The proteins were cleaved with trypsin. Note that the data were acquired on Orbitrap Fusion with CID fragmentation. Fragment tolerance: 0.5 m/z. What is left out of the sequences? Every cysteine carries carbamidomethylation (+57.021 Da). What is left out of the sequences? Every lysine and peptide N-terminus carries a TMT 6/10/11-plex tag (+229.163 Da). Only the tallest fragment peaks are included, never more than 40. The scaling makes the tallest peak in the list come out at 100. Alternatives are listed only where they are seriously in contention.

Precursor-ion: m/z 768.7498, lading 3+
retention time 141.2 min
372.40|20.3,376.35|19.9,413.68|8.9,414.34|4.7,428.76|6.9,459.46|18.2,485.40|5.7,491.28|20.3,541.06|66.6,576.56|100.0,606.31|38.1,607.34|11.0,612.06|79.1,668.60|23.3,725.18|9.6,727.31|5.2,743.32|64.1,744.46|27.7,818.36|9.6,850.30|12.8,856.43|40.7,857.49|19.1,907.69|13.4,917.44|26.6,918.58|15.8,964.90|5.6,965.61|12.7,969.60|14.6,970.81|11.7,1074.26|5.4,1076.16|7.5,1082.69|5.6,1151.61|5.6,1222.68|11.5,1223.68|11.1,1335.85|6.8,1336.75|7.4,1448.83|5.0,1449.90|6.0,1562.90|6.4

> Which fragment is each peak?
- 376.35: y1
- 491.28: y2
- 606.31: y3
- 743.32: y4
- 372.40: y4(2+)
- 856.43: y5
- 428.76: y5(2+)
- 969.60: y6
- 485.40: y6(2+)
- 1082.69: y7
- 818.36: b5
- 917.44: b6
- 459.46: b6(2+)
- 1151.61: b8
- 576.56: b8(2+)
- 1222.68: b9
- 612.06: b9(2+)
- 1335.85: b10
- 668.60: b10(2+)
- 1448.83: b11
- 725.18: b11(2+)
- 907.69: b14(2+)
- 964.90: b15(2+)
- 850.30: b13(2+) or y13-18(2+)
- 607.34: y3 M+1
- 744.46: y4 M+1
- 857.49: y5 M+1
- 918.58: b6 M+1
- 1223.68: b9 M+1

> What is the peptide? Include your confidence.
1. DELACVYAALILHDDK	99%

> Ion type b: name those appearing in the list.
b5, b6, b8, b9, b10, b11, b14 and b15.

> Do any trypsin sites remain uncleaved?
Missed cleavages: none.

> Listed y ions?
y1, y2, y3, y4, y5, y6 and y7.

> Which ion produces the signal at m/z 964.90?
m/z 964.90 is identified as b15(2+), representing the first 15 residues (DELACVYAALILHDD), charge 2+.